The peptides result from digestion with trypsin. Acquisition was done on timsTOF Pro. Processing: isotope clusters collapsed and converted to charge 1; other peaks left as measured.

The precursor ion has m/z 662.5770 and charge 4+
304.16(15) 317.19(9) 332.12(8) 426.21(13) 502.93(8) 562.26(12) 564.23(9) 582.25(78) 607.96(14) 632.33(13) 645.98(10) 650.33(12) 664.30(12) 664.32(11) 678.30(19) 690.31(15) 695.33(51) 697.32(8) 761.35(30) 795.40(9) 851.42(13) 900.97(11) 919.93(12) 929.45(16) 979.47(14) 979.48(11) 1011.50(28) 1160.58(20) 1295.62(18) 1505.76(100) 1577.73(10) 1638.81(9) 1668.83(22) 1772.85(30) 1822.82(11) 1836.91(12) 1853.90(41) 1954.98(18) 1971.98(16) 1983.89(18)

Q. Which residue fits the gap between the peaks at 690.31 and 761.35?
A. Taking the difference yields 71.04, in agreement with alanine (A), residue mass 71.04.

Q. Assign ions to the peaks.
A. 304.16 (y2), 690.31 (y6), 761.35 (y7), 1011.50 (y9), 1295.62 (y11), 1505.76 (y13), 1668.83 (y14), 1853.90 (y16), 582.25 (b5), 695.33 (b6), 851.42 (b8), 426.21 (b8(2+)), 979.48 (b9), 564.23 (b5-H2O), 678.30 (b6-NH3), 632.33 (PIHFH internal)

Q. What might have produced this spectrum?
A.
* HMGQQLVGQYPIHFHLAGDVDER, probability 99%

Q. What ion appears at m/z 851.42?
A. Peak at m/z 851.42, assigned b8: the first 8 residues (HMGQQLVG), charge 1+.

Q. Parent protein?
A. Cell migration-inducing and hyaluronan-binding protein (CEMIP, Q8WUJ3), residues 546 to 568.

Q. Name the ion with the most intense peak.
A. The ion y13 gives the peak at m/z 1505.76; it corresponds to the last 13 residues (PIHFHLAGDVDER), charge 1+.